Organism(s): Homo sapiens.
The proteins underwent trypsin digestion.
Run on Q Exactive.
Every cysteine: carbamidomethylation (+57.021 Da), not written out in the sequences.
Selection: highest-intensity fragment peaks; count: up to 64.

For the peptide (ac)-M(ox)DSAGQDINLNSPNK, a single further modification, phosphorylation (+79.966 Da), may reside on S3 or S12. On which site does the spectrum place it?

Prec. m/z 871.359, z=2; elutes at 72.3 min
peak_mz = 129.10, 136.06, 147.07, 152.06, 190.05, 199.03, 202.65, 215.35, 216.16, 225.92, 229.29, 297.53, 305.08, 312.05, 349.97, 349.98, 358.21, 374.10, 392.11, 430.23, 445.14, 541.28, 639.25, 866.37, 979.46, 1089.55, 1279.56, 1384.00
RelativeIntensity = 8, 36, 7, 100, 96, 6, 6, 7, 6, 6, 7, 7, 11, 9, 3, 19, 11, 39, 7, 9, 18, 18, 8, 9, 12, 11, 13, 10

Ion evidence (y7 at 866.37, y8 at 979.46 and y11 at 1279.56) fits S12, not S3. The modified residue is S12: (ac)-M(ox)DSAGQDINLNS(ph)PNK.

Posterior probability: 0.99
Explained peaks:
190.05 → b1
374.10 → b3-H2O
541.28 → y5-H3PO4
445.14 → b4-H2O
1279.56 → y11
979.46 → y8
305.08 → b2
358.21 → y3
866.37 → y7
639.25 → y5
129.10 → y1-H2O
392.11 → b3